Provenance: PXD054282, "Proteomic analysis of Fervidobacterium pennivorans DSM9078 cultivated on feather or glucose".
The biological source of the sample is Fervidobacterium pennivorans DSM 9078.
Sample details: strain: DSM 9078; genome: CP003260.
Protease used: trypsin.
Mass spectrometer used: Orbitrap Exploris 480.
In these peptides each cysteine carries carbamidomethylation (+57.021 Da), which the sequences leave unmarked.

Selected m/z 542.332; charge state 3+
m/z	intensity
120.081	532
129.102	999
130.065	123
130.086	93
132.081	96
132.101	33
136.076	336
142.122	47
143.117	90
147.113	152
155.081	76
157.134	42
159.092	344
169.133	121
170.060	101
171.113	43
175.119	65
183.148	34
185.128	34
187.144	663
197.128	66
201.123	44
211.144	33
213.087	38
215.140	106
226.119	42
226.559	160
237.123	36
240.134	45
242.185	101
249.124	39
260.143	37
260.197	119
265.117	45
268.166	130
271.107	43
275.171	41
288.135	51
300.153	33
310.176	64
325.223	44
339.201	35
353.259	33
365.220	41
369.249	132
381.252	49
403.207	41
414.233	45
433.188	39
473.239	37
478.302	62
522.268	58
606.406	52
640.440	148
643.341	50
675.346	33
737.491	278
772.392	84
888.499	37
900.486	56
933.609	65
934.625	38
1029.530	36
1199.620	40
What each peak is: 187.144: y3++, 159.092: imm. W, 136.076: imm. Y, 737.491: y7, 640.440: y6, 369.249: y7++, 268.166: int. PGI, 260.197: y2, 242.185: y2-H2O, 772.392: b6-NH3, 933.609: y9, 478.302: int. PPGII, 288.135: b2, 381.252: int. PGII, 325.223: int. KPV, 365.220: int. PPGI, 433.188: b3-H2O, 260.143: a2, 888.499: b7, 675.346: b5-NH3, 132.101: y1
Matches: {"WTYLKPVPPGIIKL": "confident"}
Modified residues: none
Formula: C82H129N17O17
Bond coverage: 7 of 13
Protein match: Uncharacterized protein (Ferpe_1318, H9UD02)
Organism: Fervidobacterium pennivorans
Observed mass: 1623.974 Da
Termini: one end was not made by the enzyme